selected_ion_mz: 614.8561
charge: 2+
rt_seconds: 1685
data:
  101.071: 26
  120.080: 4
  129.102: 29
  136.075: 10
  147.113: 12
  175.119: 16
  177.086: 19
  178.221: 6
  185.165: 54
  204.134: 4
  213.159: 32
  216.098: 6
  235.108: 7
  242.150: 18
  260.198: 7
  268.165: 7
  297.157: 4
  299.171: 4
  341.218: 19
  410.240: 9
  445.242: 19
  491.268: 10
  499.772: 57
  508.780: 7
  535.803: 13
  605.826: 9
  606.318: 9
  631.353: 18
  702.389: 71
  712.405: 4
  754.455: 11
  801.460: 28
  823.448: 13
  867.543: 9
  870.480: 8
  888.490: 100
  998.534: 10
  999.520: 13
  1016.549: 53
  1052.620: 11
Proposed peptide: VLQSVARIGQTG - firm
Modified residues: none
Molecular formula: C52H93N17O17
Intensity explained: 76%
Bonds covered: 8 of 11
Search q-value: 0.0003
Termini: one end was not made by the enzyme
Ion assignments: 888.49 y9; 702.39 y7; 499.77 y10-H2O++; 185.17 a2; 1016.55 y10; 213.16 b2; 801.46 y8; 101.07 immonium Q; 177.09 y2; 341.22 b3; 242.15 LQ internal; 631.35 y6; 999.52 y10-NH3; 1052.62 b10; 754.46 b7; 998.53 y10-H2O; 867.54 b8; 410.24 b4-H2O; 870.48 y9-H2O; 508.78 y10++; 216.10 QS internal; 299.17 IGQ internal

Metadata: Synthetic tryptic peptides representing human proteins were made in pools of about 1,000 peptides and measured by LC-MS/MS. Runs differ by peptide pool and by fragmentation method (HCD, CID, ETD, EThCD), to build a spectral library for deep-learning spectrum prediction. Recorded for this sample: run type: standard; material: synthetic tryptic peptide pool. Tandem mass spectra were obtained on Orbitrap Fusion ETD by means of HCD fragmentation. The peptides are synthetic standards.